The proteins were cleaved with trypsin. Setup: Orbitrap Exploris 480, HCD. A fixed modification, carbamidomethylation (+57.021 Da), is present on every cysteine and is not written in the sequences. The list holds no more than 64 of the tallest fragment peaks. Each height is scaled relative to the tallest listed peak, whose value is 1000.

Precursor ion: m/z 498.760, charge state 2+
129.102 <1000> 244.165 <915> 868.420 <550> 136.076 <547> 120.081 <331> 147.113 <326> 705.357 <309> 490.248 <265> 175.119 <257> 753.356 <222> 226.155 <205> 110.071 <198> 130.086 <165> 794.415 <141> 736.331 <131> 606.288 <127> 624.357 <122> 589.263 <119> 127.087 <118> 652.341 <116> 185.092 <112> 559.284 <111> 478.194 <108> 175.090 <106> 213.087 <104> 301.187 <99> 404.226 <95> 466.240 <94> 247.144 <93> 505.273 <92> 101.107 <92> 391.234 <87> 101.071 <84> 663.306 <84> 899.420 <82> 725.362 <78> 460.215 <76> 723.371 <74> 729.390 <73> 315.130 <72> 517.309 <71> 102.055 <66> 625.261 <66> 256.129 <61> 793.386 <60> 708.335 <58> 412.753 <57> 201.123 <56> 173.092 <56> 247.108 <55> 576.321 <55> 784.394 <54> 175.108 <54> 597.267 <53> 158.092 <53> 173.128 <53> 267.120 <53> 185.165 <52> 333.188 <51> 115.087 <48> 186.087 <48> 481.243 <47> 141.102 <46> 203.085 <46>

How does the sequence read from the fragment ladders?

With m/z 498.760 and charge 2+, the precursor has a neutral mass of 995.505 Da.

y series, read from the C-terminus, starting from water plus a proton (19.018):
y1 147.113: +128.095 = K
y2 244.165: +97.052 = P
y3 391.234: +147.069 = F
y? 705.357: +314.123 = perhaps Q + W (order unknown)
y? 868.420: +163.063 = Y
Gap from the last y ion to MH+: 128.09 = K

b ladder, read from the N-terminal end, beginning with a proton (1.007):
b? 606.288: +605.281 = residues not identified by this step
b? 753.356: +147.068 = F
Remainder from the last b ion to MH+ minus water: 225.15 = perhaps K + P (order unknown)

These steps get as far as KY[314.123 Da]FPK, leaving the gaps open.

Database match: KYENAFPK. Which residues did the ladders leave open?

Gap 314.123 -> ENA (314.123)
Total: 995.508 Da calculated, 995.505 Da from the precursor.

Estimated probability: 0.99
Fragment annotation: 147.113 -> y1, 244.165 -> y2, 391.234 -> y3, 705.357 -> y6, 868.420 -> y7, 606.288 -> b5, 753.356 -> b6, 129.102 -> y1-H2O, 130.086 -> y1-NH3, 226.155 -> y2-H2O, 559.284 -> y5-NH3, 589.263 -> b5-NH3, 736.331 -> b6-NH3, 101.107 -> a1, 725.362 -> a6, 490.248 -> prec-NH3²⁺, 158.092 -> internal-NA-CO, 186.087 -> internal-NA, 315.130 -> internal-ENA, 478.194 -> internal-YENA, 102.055 -> immonium E, 120.081 -> immonium F, 136.076 -> immonium Y